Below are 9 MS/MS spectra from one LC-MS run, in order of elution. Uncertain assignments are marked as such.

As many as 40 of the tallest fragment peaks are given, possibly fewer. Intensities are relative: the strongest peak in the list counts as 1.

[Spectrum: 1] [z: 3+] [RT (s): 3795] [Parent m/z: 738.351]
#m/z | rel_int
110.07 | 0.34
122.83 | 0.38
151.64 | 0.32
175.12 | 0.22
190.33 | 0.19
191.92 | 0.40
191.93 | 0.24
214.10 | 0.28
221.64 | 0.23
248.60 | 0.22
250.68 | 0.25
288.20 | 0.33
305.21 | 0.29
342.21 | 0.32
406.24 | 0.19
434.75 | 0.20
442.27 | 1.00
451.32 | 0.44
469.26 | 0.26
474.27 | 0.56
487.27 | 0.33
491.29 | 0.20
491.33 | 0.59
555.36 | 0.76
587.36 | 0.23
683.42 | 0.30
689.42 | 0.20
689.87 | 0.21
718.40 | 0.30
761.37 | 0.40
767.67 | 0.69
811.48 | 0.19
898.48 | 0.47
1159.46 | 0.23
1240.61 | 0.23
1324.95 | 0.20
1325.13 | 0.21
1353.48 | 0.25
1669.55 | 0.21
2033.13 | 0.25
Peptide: (tmtpro)-HLQQGS(ph)ESPM(ox)MIGELR (moderate, 65%) / (tmtpro)-HLQQGSES(ph)PM(ox)MIGELR (very low, 30%)
The fragments leave the site open.
Observed mass: 2212.031 Da
Assigned peaks (first sequence):
  110.07 immonium H
  175.12 y1
  221.64 b1²⁺
  288.20 y2
  305.21 whole tag
  342.21 b3²⁺
  406.24 b4²⁺
  434.75 b5²⁺
  442.27 b1
  469.26 b6-H3PO4²⁺
  474.27 y4
  555.36 b2
  587.36 y5
  683.42 b3
  718.40 y6
  811.48 b4
  898.48 y8-CH4SO

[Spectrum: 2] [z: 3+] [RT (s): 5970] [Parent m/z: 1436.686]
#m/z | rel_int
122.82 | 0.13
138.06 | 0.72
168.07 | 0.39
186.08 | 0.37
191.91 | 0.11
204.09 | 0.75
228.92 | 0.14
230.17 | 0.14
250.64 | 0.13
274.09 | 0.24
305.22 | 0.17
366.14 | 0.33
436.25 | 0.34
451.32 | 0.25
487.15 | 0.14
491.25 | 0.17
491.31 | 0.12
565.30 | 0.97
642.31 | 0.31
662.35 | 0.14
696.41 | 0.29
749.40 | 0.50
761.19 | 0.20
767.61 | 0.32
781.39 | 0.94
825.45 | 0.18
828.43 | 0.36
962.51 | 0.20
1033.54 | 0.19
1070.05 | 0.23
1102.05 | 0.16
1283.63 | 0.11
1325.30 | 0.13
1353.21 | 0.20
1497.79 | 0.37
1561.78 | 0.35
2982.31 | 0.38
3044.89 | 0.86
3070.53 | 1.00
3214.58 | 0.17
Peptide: (tmtpro)-MEPPS(ph)PTQEGGPSQNALPSTQLDPGGGLM(ox)AHEGGMK(tmtpro) (high, 85%) / other (very low, 15%)
Modifications: a TMTpro tag on the N-terminus, phosphorylation on S5, oxidation on M29 and a TMTpro tag on K36 | Observed mass: 4307.036 Da
Assigned peaks:
  305.22 whole tag
  436.25 b1
  451.32 y1
  565.30 b2
  642.31 int. PSTQLD
  662.35 b3
  696.41 y4
  749.40 y13-CH4SO²⁺
  781.39 y13²⁺
  825.45 y5
  828.43 b5-H3PO4
  962.51 y6
  1033.54 y7
  1070.05 y19-CH4SO²⁺
  1102.05 y19²⁺
  1283.63 b9-H3PO4
  1497.79 y13-CH4SO
  1561.78 y13

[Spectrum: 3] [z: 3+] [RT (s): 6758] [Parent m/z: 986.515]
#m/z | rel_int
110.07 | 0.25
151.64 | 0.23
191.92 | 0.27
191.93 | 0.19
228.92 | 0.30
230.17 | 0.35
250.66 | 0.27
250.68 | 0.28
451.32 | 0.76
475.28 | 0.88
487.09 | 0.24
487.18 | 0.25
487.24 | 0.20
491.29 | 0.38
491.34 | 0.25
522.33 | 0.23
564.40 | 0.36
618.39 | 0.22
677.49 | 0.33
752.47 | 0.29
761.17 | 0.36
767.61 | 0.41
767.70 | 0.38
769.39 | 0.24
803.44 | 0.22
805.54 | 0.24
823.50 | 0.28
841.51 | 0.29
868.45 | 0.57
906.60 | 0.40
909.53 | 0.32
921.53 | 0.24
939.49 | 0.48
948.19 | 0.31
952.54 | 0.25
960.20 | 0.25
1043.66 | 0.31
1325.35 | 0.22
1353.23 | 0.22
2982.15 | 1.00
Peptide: (tmtpro)-TS(ph)PVVAPTSEPSS(ph)PLHTQLLK(tmtpro) (low, 40%) / (tmtpro)-TS(ph)PVVAPTSEPS(ph)SPLHTQLLK(tmtpro) (very low, 25%) / (tmtpro)-TS(ph)PVVAPTS(ph)EPSSPLHTQLLK(tmtpro) (very low, 20%) / (tmtpro)-TS(ph)PVVAPT(ph)SEPSSPLHTQLLK(tmtpro) (very low, 5%)
The fragments leave the site open.
Observed mass: 2956.523 Da
Assigned peaks (first sequence):
  110.07 immonium H
  451.32 y1
  475.28 b2-H3PO4
  522.33 y6²⁺
  564.40 y2
  618.39 y8-H2O²⁺
  677.49 y3
  769.39 b4
  805.54 y4
  841.51 b6-H3PO4
  868.45 b5
  906.60 y5
  939.49 b6
  1043.66 y6

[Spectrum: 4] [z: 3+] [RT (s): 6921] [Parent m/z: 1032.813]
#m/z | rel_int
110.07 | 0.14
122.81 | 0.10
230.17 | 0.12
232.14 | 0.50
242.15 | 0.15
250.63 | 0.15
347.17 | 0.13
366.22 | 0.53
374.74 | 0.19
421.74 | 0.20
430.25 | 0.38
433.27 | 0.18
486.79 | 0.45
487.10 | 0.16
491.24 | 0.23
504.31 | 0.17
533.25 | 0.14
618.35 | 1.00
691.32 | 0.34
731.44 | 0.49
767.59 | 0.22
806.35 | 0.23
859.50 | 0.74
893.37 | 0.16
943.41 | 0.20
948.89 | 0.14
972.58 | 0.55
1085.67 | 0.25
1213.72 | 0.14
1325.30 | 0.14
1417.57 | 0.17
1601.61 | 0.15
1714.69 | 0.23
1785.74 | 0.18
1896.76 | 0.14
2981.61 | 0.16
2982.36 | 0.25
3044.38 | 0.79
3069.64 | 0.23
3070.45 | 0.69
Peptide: (tmtpro)-GAANLQLIQALS(ph)DSEEEHDSAWDGR (high, 95%)
Modifications: a TMTpro tag on the N-terminus and phosphorylation on S12 | Observed mass: 3095.417 Da
Assigned peaks:
  110.07 immonium H
  232.14 y2
  242.15 int. LQ
  347.17 y3
  433.27 b2
  504.31 b3
  533.25 y4
  618.35 b4
  691.32 y6
  731.44 b5
  806.35 y7
  859.50 b6
  893.37 y16-H3PO4²⁺
  943.41 y8
  972.58 b7
  1085.67 b8
  1213.72 b9
  1417.57 y12
  1601.61 y14-H3PO4
  1714.69 y15-H3PO4
  1785.74 y16-H3PO4

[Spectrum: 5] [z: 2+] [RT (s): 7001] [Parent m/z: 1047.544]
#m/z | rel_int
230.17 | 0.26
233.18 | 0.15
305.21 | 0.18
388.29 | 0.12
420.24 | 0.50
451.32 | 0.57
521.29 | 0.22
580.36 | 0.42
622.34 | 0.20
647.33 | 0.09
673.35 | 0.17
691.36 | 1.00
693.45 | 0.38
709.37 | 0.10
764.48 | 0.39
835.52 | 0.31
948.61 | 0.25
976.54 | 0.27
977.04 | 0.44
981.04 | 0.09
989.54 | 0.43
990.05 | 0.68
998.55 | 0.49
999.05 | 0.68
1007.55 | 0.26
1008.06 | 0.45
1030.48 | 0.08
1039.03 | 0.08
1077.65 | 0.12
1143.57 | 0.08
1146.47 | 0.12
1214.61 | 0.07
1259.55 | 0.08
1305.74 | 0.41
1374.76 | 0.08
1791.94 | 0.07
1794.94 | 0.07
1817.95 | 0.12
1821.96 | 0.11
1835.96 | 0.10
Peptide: (tmtpro)-DTTS(ph)PMELAALEK(tmtpro) (very high, 99%)
Modifications: a TMTpro tag on the N-terminus, phosphorylation on S4 and a TMTpro tag on K13 | Observed mass: 2093.073 Da
Assigned peaks:
  305.21 whole tag
  420.24 b1
  451.32 y1
  521.29 b2
  580.36 y2
  622.34 b3
  691.36 b4-H3PO4
  693.45 y3
  764.48 y4
  835.52 y5
  948.61 y6
  998.55 parent-H3PO4²⁺
  999.05 parent-H3PO4²⁺+i
  1039.03 parent-NH3²⁺
  1077.65 y7
  1146.47 b7
  1259.55 b8
  1305.74 y9
  1374.76 y10-H3PO4

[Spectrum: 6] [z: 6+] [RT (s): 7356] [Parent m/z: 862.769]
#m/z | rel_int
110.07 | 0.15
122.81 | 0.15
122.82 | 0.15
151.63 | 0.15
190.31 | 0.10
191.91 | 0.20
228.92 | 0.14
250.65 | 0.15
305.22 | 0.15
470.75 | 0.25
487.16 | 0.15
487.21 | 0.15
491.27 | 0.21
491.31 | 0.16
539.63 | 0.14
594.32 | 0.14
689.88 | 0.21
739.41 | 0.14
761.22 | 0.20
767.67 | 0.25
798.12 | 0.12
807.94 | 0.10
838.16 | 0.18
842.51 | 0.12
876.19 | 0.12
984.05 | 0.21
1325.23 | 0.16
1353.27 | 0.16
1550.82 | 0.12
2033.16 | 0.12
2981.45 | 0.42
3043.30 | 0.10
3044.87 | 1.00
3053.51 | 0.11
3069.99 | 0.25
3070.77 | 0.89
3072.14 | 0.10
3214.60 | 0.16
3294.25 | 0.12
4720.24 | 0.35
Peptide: (tmtpro)-GS(ph)YMEVEDNRS(ph)QVETEDLILK(tmtpro)PGVVHVIDIDRGEEK(tmtpro) (very low, 35%) / (tmtpro)-GS(ph)YMEVEDNRSQVET(ph)EDLILK(tmtpro)PGVVHVIDIDRGEEK(tmtpro) (very low, 20%) / other (low, 45%)
The fragments leave the site open.
Observed mass: 5170.570 Da
Assigned peaks (first sequence):
  110.07 immonium H
  305.22 whole tag
  594.32 b3-H3PO4
  689.88 y9²⁺
  739.41 y10²⁺
  807.94 y11²⁺
  838.16 y17³⁺
  984.05 y15²⁺

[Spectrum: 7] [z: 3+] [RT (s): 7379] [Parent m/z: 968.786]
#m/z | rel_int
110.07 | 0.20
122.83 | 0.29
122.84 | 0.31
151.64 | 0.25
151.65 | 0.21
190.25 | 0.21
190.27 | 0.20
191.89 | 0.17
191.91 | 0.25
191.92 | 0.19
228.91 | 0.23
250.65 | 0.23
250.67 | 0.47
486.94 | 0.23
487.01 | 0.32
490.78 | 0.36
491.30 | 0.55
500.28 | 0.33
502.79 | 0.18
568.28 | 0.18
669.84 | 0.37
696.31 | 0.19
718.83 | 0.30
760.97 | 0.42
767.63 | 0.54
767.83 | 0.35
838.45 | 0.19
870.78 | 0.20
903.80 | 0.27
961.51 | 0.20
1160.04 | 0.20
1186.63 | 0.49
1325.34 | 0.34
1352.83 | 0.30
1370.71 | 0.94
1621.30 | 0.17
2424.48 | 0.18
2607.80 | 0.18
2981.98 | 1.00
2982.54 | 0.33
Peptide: (tmtpro)-VVT(ph)THS(ph)SGWDPSPGASFQVPEVR (very low, 15%) / (tmtpro)-VVTT(ph)HS(ph)SGWDPSPGASFQVPEVR (very low, 10%) / (tmtpro)-VVTT(ph)HSS(ph)GWDPSPGASFQVPEVR (very low, 10%) / (tmtpro)-VVT(ph)THSS(ph)GWDPSPGASFQVPEVR (very low, 10%) / other (low, 55%)
The fragments leave the site open.
Observed mass: 2903.336 Da
Assigned peaks (first sequence):
  110.07 immonium H
  500.28 y4
  568.28 b8-H3PO4²⁺
  718.83 b10-H3PO4²⁺
  767.83 b10²⁺
  961.51 y8
  1186.63 y11
  1370.71 y13

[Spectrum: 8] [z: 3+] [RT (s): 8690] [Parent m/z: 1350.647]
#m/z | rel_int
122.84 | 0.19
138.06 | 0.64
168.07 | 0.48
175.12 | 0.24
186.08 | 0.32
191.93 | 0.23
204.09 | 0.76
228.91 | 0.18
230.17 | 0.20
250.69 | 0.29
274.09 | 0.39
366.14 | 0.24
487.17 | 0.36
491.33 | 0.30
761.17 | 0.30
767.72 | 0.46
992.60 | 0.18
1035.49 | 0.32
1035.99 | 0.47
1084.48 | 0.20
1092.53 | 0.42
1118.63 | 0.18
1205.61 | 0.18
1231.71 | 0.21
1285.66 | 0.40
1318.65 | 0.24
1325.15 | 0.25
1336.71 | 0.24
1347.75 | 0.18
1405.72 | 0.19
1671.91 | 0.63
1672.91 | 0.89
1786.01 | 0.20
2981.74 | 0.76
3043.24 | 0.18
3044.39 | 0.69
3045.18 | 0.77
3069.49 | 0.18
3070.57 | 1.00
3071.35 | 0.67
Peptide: (tmtpro)-K(tmtpro)AS(ph)DDGGDS(ph)PEHDADIPEVDLFQLQVNTLR (high, 90%)
Modifications: a TMTpro tag on the N-terminus, a TMTpro tag on K1, phosphorylation on S3 and phosphorylation on S9 | Observed mass: 4048.919 Da
Assigned peaks:
  175.12 y1
  992.60 b4-H3PO4
  1084.48 b15-H3PO4²⁺
  1118.63 y9
  1205.61 b5
  1231.71 y10
  1336.71 b8-H3PO4
  1671.91 y14
  1672.91 y14+i

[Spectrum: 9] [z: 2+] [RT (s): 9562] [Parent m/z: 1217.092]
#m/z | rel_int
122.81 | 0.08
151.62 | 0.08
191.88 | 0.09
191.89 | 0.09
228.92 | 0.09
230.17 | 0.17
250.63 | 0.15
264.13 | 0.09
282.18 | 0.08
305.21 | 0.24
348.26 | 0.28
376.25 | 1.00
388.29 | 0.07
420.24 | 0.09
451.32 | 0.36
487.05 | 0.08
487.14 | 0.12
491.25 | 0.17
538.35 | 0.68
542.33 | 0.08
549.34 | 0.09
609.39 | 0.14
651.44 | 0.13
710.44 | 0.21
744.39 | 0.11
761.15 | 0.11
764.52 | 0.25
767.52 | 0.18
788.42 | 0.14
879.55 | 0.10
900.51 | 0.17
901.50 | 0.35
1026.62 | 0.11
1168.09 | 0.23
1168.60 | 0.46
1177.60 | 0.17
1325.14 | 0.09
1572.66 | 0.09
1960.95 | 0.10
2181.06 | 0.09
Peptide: (tmtpro)-APS(ph)SDEEC(cam)FFDLLSK(tmtpro) (moderate, 70%) / (tmtpro)-APSS(ph)DEEC(cam)FFDLLSK(tmtpro) (very low, 25%)
The fragments leave the site open.
Observed mass: 2432.169 Da
Assigned peaks (first sequence):
  305.21 whole tag
  348.26 a1
  376.25 b1
  451.32 y1
  538.35 y2
  542.33 b3-H3PO4
  651.44 y3
  744.39 b5-H3PO4
  764.52 y4
  879.55 y5
  1026.62 y6
  1168.09 parent-H3PO4²⁺
  1168.60 parent-H3PO4²⁺+i

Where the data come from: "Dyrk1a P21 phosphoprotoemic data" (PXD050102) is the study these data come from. The sample originates from Mus musculus. Sample details: material: whole brain; time: postnatal day 21; extract: phosphopeptide immunoaffinity enrichment. The digestion used trypsin. Mass spectrometer Orbitrap Fusion, fragmentation HCD.